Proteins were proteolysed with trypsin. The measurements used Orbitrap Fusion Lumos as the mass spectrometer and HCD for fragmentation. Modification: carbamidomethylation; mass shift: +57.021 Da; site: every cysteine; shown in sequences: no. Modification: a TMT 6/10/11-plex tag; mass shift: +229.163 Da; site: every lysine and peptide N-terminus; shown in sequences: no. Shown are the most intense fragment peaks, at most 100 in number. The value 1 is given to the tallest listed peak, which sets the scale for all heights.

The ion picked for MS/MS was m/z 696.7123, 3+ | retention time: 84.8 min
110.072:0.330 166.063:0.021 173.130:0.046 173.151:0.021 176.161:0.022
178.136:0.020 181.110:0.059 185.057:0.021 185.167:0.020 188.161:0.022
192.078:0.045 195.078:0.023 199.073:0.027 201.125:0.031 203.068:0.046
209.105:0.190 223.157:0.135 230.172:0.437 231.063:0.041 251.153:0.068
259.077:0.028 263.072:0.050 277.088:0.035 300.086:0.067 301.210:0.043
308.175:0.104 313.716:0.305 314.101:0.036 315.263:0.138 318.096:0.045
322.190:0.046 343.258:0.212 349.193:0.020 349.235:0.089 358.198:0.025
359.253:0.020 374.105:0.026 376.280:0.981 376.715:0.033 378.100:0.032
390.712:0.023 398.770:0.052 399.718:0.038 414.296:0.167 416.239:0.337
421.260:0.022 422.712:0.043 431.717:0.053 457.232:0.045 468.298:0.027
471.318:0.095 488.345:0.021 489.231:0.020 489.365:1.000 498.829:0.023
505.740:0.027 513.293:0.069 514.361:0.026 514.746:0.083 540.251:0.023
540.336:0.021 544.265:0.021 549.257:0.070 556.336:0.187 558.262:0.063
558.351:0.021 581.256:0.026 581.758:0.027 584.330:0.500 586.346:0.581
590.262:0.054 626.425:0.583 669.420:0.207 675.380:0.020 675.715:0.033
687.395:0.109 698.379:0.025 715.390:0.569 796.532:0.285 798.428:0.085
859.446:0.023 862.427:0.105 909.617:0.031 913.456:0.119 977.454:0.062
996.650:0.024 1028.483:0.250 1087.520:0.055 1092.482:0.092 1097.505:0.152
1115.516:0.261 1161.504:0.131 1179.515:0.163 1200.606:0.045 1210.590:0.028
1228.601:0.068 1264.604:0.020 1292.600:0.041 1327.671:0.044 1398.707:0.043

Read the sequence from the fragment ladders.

Precursor neutral mass is 2087.115 Da (m/z 696.7123, charge state 3+).

With water plus a proton (19.018) as the starting point, the y ladder from the C-terminus reads:
y1 376.280: +357.262 = K(+229.16)
y2 489.365: +113.085 = L/I
y3 626.425: +137.060 = H
y5 796.532: +170.107 = a mass that would fit A + V, or G + L/I
y6 909.617: +113.085 = L/I
y7 996.650: +87.033 = S
From the final y ion to the full peptide (MH+): 1091.47 = residues left unassigned

b ions read from the N-terminal end; the starting point is a proton (1.007):
b1 343.258: +342.251 = L/I with the terminal +229.16
b2 414.296: +71.038 = A
b3 471.318: +57.022 = G
b4 586.346: +115.028 = D
b5 715.390: +129.044 = E
b6 862.427: +147.037 = M(+15.99)
b7 977.454: +115.027 = D
b8 1092.482: +115.028 = D
b9 1179.515: +87.033 = S
b10 1292.600: +113.085 = L/I

That gives LAGDEM(+15.99)DDSL(170.107 Da)HLK; these steps do not settle the rest. Read L as L or I.

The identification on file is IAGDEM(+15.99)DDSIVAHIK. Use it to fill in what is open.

The gap of 170.107 is VA, calculated 170.106.
Whole peptide: calculated 2087.097 Da, measured 2087.115.

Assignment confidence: very high
Peak annotations:
  110.072 H immonium
  173.130 int. SI-CO
  181.110 int. AH-CO
  185.057 int. DS-H2O
  201.125 int. SI
  203.068 int. DS
  209.105 int. AH
  223.157 int. HI-CO
  230.172 tag ion
  231.063 int. DD
  251.153 int. HI
  259.077 int. EM(+15.99)-H2O
  263.072 int. M(+15.99)D
  277.088 int. EM(+15.99)
  300.086 int. DDS-H2O
  308.175 int. VAH
  313.716 y3^2+
  315.263 a1
  318.096 int. DDS
  322.190 int. AHI
  343.258 b1
  349.235 y4^2+
  359.253 y1-NH3
  376.280 y1
  378.100 int. M(+15.99)DD
  398.770 y5^2+
  414.296 b2
  421.260 int. IVAH
  471.318 b3
  489.365 y2
  498.829 y7^2+
  558.351 a4
  586.346 b4
  626.425 y3
  675.380 parent-CH4SO^3+
  675.715 parent-CH4SO^3+ iso1
  687.395 a5
  715.390 b5
  796.532 y5
  798.428 b6-CH4SO
  862.427 b6
  909.617 y6
  913.456 b7-CH4SO
  977.454 b7
  996.650 y7
  1028.483 b8-CH4SO
  1092.482 b8
  1115.516 b9-CH4SO
  1161.504 b9-H2O
  1179.515 b9
  1228.601 b10-CH4SO
  1264.604 a10
  1292.600 b10
  1327.671 b11-CH4SO
  1398.707 b12-CH4SO